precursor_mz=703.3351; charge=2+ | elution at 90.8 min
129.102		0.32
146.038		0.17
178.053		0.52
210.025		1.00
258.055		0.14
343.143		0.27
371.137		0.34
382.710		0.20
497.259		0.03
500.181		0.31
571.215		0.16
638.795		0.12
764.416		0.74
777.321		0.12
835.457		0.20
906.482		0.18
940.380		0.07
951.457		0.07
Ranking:
- C(+57.02)N(-17.03)IEAAPGIHGQR | 75%
Precursor neutral mass: 1404.656 Da
Explained peaks: 764.416: y7; 371.137: b3; 500.181: b4; 343.143: a3; 382.710: y7^2; 835.457: y8; 906.482: y9; 571.215: b5; 258.055: b2; 497.259: y4

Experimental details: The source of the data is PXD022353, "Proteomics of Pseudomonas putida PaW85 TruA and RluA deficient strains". Sample from Pseudomonas putida KT2440. Conditions of this sample: strain: PaW85 (KT2440 isogenic); material: whole cells; genotype: rluA deletion; medium: M9 glucose + casamino acids; time: mid-log phase. Peptides were produced with trypsin as the protease. What were the spectra measured on? LTQ Orbitrap XL.